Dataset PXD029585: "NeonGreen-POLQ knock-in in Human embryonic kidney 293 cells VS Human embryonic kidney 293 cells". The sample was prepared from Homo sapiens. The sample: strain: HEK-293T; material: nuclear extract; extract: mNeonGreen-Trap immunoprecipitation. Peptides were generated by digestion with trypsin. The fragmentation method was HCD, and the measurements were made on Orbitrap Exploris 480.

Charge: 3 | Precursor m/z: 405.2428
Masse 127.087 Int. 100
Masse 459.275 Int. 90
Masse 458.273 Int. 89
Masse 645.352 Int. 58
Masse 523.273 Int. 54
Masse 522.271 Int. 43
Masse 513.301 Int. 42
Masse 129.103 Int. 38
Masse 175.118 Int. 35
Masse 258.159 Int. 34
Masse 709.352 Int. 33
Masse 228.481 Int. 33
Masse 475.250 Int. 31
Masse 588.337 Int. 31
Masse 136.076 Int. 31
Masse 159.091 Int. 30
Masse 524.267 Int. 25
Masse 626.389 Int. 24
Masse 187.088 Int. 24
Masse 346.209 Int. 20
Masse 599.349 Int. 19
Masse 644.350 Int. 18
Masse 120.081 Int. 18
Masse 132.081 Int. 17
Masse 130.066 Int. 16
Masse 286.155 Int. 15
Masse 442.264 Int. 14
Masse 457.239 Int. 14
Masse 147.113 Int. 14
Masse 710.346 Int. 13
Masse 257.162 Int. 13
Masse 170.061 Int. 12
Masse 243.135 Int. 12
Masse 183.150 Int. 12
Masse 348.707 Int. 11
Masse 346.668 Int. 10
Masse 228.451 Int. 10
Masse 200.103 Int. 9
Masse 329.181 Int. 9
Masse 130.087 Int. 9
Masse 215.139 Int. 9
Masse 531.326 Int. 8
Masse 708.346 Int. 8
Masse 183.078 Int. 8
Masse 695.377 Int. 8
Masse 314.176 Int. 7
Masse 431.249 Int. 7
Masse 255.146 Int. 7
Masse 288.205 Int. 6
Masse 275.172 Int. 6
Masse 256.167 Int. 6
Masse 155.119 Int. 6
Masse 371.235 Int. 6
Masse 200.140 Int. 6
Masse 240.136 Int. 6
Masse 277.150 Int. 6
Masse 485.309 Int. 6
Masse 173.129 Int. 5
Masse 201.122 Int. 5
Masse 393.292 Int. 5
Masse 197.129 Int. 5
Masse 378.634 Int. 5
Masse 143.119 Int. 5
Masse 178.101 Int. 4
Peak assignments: {"y_1 +K": 147.113, "y_2 +Q": 275.172, "y_3 +A": 346.209, "y_4 +E": 475.250, "y_5 +L": 588.337, "b_3 +KEL": 371.235, "b_4 +A": 442.264, "b_5 +A": 513.301, "b_6 +L": 626.389, "y_1-H2O": 129.103, "y_1-NH3": 130.087, "y_2-H2O": 257.162, "y_3-NH3": 329.181, "y_4-H2O": 457.239, "y_5-NH3 2+": 286.155, "b_2-H2O": 240.136, "a_5": 485.309}
Interpretation: KELAALLEAQK (confidence 0.99)
Modified residues: none
Theoretical neutral mass: 1212.7078 Da
From protein: Serine/threonine-protein kinase TAO2 (TAOK2, Q9UL54)
Protein's organism: Homo sapiens
Neutral mass: 1212.707 Da
Stretches of unproven order: K1-L3